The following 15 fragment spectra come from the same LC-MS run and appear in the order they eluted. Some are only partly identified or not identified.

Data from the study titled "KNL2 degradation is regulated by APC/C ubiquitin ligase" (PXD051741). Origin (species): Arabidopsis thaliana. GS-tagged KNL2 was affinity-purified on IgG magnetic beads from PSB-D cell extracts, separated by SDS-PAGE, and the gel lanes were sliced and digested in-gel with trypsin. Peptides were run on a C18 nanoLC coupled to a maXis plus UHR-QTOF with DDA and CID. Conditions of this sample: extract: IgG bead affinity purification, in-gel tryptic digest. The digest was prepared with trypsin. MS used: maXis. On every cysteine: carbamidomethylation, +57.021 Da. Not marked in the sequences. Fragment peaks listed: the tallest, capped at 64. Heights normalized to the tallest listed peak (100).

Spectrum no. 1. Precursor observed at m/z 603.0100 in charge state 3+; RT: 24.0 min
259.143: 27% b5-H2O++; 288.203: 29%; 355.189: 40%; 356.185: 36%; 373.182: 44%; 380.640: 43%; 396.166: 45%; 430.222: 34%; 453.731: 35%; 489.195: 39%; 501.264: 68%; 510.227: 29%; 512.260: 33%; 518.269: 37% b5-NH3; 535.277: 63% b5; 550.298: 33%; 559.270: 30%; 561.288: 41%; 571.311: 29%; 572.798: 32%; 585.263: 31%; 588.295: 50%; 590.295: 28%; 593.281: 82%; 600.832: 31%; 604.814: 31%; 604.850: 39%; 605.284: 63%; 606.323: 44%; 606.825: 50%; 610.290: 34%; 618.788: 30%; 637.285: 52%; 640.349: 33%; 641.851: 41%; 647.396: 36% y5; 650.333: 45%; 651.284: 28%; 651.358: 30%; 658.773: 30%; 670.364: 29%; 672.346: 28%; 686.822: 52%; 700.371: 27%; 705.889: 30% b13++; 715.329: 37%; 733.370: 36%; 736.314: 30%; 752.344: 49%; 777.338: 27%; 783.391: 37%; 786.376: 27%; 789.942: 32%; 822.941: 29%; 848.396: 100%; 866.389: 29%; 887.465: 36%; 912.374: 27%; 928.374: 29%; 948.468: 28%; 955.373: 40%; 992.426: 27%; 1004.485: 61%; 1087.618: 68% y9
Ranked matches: {"KTFGTGKPETLLHHLK": "40%", "another sequence or form": "60%"}

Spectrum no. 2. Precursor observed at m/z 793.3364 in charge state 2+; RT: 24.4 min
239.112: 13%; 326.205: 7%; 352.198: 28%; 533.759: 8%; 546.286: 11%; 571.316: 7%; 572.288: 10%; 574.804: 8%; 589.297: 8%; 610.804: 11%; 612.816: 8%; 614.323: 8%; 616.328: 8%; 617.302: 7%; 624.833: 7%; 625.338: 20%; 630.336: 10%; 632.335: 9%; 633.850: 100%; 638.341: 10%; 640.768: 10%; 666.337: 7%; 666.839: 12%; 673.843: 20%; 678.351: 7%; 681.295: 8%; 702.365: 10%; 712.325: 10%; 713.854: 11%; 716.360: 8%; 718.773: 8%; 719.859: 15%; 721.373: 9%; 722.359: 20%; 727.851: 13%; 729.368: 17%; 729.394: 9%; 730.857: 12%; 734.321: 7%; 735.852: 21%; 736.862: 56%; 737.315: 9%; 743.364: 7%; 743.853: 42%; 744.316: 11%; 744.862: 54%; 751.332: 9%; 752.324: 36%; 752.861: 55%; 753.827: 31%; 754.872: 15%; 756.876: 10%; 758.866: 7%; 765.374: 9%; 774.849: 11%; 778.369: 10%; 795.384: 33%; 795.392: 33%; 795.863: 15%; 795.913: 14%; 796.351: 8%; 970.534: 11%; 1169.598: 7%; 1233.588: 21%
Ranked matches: unknown

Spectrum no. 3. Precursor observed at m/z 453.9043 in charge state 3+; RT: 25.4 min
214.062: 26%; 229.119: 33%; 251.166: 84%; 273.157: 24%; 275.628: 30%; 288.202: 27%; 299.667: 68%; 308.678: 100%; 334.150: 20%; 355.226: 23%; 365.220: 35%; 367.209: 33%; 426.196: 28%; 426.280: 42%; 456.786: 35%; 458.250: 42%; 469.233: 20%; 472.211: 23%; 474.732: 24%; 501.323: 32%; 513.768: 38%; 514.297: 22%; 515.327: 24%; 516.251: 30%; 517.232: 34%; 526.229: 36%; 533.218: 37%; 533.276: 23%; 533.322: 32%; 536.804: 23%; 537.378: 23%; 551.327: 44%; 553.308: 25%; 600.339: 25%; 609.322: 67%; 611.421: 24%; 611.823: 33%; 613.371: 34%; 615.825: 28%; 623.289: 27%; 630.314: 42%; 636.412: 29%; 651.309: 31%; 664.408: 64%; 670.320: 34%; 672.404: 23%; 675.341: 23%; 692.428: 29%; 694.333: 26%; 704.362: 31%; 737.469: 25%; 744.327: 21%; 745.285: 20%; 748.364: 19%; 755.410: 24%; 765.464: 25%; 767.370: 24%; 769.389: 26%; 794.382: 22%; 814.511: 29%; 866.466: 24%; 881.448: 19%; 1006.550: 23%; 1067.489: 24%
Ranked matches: unknown

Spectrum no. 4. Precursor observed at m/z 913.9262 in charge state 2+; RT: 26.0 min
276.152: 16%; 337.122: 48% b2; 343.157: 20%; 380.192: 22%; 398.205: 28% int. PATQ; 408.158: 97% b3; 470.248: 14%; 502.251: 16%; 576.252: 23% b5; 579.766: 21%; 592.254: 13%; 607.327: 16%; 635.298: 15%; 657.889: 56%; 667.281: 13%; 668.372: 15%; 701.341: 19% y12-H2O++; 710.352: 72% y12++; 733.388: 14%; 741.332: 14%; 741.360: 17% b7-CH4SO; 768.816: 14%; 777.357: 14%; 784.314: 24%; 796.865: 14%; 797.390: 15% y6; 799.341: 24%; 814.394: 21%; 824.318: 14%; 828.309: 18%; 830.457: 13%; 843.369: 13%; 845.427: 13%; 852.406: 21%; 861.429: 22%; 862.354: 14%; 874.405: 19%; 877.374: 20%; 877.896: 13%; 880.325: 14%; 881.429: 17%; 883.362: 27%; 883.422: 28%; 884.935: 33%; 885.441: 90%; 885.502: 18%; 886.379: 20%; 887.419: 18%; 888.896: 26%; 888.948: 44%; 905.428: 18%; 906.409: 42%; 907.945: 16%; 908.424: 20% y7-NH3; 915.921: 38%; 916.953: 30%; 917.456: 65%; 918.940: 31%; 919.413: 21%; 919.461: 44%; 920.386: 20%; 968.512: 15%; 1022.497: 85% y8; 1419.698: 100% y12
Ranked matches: {"(ac)-M(ox)FAPATQPQQQHEQK": "55%", "another sequence or form": "45%"}

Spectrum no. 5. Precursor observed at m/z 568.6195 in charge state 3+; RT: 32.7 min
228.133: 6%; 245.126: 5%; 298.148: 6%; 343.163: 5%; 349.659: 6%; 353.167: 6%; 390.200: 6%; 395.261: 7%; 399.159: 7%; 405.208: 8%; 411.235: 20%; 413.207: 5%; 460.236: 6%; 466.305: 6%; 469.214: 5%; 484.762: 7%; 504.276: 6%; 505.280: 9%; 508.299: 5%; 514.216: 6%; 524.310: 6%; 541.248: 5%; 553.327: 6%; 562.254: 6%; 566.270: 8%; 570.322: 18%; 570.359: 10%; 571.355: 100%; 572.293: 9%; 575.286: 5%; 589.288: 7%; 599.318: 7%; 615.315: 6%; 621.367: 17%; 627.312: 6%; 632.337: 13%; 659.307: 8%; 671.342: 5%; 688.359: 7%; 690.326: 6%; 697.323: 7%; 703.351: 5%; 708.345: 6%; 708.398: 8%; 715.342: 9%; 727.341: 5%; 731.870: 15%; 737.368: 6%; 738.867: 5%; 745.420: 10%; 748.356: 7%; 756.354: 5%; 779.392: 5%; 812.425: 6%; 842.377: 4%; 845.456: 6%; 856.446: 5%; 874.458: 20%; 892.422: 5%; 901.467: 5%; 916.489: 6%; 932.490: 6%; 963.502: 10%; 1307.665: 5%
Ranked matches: no peptide assigned

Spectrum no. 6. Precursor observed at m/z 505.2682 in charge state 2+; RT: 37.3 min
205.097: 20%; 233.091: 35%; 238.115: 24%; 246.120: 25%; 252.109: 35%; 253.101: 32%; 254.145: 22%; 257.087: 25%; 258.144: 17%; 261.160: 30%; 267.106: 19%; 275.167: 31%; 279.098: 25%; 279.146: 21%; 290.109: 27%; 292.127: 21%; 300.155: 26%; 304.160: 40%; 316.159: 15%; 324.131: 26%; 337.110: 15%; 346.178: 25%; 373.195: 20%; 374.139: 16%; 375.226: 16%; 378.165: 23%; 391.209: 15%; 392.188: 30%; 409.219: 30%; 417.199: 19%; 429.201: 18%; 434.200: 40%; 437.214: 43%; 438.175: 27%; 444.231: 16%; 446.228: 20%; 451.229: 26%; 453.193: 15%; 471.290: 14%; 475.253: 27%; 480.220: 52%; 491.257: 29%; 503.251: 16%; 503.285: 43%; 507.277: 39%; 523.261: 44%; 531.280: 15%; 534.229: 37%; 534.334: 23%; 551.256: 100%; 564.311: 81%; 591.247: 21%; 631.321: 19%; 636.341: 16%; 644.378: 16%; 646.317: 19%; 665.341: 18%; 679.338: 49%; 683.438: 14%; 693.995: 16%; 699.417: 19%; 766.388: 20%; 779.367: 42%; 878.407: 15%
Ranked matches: none found

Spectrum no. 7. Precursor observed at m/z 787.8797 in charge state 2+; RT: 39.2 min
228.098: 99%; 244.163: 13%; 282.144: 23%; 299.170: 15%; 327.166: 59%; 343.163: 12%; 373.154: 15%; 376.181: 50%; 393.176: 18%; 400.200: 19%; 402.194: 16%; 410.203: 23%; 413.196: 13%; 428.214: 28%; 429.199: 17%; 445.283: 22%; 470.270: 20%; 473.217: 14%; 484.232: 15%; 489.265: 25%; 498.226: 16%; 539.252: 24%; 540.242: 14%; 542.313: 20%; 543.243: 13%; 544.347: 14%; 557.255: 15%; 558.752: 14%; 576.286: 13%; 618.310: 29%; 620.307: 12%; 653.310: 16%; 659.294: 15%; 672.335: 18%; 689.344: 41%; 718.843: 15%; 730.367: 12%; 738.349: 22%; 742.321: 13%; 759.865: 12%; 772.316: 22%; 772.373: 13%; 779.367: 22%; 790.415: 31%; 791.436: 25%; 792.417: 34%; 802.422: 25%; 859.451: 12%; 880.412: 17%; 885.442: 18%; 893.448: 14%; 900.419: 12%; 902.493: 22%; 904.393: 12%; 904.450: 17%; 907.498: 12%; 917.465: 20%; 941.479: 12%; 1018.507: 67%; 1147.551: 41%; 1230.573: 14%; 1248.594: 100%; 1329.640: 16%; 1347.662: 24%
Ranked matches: no peptide assigned

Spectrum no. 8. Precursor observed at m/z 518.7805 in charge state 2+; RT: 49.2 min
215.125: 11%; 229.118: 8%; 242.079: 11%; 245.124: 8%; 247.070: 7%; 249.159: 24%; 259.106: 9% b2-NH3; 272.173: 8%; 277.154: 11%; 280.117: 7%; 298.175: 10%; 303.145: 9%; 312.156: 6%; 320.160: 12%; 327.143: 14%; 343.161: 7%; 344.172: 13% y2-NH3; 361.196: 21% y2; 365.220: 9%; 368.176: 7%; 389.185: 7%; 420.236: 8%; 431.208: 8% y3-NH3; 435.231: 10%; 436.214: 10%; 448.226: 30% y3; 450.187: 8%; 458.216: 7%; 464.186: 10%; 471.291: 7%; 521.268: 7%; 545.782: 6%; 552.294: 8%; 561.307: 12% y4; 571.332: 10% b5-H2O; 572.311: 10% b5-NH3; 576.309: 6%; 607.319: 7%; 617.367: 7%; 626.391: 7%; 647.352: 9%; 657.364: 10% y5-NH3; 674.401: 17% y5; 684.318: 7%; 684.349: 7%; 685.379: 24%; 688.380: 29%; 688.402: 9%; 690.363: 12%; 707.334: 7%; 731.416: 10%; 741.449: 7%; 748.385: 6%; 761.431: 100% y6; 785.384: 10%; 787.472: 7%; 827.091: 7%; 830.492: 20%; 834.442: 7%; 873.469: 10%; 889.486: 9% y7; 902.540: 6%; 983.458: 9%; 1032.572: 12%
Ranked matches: {"FQSLLSWR": "98%"}

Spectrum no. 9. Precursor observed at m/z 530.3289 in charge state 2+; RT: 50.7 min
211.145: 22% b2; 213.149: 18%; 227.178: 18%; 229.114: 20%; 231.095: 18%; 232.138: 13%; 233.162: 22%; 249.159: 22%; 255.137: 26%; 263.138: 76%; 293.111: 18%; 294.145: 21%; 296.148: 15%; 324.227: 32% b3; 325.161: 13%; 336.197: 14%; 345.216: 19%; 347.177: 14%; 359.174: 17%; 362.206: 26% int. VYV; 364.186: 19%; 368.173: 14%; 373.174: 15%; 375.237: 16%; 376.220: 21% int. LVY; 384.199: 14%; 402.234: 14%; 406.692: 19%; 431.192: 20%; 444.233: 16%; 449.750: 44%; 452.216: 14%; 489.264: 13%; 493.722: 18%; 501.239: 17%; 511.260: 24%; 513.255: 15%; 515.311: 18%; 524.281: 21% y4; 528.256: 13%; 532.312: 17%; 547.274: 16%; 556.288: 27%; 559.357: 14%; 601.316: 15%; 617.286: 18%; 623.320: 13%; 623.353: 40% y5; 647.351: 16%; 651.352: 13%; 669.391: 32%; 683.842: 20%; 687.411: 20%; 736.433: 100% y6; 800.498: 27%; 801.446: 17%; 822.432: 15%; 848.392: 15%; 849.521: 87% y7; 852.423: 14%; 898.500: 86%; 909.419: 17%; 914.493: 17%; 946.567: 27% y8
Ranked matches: {"LPLLVYVSR": "75%", "another sequence or form": "25%"}

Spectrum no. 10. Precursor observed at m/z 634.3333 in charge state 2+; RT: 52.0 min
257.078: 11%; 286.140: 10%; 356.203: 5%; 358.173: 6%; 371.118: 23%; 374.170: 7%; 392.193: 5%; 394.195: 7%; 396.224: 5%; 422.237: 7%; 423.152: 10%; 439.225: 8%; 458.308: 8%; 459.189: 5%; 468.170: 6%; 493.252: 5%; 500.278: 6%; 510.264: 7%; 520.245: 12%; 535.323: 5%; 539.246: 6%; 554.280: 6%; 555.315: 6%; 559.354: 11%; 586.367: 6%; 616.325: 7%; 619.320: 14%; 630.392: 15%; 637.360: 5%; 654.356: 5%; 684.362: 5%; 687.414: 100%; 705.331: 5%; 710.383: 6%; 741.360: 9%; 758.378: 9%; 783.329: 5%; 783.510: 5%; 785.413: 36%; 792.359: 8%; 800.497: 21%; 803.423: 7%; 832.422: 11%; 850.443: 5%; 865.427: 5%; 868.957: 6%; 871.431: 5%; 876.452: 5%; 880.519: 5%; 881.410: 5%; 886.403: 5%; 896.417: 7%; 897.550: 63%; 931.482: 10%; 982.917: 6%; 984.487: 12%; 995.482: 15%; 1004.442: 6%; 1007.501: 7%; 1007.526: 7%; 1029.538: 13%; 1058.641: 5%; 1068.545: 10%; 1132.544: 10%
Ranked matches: unknown

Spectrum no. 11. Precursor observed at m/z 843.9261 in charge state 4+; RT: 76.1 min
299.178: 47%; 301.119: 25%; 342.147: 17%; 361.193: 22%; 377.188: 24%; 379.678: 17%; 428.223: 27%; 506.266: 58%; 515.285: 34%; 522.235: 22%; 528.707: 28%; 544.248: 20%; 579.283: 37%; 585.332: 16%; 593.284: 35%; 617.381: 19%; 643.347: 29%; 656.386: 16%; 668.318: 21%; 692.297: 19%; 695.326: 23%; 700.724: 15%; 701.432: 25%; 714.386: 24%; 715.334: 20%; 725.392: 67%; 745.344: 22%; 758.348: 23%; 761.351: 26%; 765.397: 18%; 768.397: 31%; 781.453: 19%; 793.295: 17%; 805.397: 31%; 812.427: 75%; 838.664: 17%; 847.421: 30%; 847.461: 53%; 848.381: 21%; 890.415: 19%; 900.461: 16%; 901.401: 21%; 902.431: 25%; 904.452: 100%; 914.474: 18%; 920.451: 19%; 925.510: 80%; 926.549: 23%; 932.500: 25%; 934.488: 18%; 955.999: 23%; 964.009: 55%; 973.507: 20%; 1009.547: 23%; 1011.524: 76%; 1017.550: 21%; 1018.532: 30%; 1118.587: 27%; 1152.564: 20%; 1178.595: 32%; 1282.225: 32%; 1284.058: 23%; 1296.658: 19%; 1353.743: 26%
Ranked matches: no peptide assigned

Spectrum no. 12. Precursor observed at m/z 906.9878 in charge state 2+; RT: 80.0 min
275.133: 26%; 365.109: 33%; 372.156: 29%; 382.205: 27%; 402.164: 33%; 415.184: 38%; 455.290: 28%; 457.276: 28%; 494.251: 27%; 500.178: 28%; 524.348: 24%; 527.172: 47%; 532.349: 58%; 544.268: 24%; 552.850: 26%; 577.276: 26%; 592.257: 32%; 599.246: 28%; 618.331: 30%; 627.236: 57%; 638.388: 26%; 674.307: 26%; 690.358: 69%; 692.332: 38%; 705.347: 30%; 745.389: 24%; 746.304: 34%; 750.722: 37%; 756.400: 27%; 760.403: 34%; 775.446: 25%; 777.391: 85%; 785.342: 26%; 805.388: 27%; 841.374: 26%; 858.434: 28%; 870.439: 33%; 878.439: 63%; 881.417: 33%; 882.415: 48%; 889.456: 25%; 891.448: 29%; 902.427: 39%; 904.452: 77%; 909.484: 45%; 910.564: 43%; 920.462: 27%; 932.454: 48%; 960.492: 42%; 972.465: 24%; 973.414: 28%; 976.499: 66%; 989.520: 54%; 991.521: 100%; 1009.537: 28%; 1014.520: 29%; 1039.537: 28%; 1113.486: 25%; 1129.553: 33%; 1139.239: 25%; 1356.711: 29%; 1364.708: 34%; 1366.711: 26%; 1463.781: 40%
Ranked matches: not identified

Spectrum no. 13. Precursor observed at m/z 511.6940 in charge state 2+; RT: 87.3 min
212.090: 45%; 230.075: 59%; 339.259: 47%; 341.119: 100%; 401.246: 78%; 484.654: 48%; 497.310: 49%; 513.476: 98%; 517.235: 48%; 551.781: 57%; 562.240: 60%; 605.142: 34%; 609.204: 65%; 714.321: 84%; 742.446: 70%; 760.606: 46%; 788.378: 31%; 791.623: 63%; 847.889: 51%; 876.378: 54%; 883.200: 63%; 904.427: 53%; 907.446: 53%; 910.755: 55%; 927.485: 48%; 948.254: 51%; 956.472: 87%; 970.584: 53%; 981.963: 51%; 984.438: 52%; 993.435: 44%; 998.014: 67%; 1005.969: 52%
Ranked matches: unidentified

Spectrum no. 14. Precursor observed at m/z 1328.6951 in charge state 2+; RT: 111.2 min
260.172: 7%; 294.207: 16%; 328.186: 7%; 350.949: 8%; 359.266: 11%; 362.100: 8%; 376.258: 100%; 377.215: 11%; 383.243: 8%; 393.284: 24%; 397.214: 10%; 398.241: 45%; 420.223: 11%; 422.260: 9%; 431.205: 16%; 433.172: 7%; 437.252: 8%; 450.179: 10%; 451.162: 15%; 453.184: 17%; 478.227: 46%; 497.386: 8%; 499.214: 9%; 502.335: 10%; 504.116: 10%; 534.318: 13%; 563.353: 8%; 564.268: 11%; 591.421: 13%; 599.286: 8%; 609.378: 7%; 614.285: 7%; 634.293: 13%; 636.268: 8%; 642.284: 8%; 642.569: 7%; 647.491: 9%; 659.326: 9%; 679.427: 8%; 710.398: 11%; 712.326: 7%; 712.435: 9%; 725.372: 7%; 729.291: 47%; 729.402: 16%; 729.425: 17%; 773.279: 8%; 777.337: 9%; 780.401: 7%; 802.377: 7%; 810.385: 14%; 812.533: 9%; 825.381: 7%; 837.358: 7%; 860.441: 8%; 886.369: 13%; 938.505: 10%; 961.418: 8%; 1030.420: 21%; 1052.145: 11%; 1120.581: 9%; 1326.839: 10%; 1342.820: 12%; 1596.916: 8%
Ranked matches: none found

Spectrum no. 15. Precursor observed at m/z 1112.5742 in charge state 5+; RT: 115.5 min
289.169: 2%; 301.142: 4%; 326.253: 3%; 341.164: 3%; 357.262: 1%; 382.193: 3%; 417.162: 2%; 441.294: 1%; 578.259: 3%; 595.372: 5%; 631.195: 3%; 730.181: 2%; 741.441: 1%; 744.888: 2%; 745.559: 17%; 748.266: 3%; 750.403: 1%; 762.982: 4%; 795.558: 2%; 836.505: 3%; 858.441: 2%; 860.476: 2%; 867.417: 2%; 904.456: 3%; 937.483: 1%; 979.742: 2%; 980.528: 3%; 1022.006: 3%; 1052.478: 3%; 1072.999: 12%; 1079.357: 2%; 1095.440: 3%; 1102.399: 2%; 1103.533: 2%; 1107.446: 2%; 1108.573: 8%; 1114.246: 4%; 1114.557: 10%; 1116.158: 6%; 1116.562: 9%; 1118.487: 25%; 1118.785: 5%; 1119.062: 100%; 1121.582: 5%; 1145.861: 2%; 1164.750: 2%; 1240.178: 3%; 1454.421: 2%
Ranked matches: unknown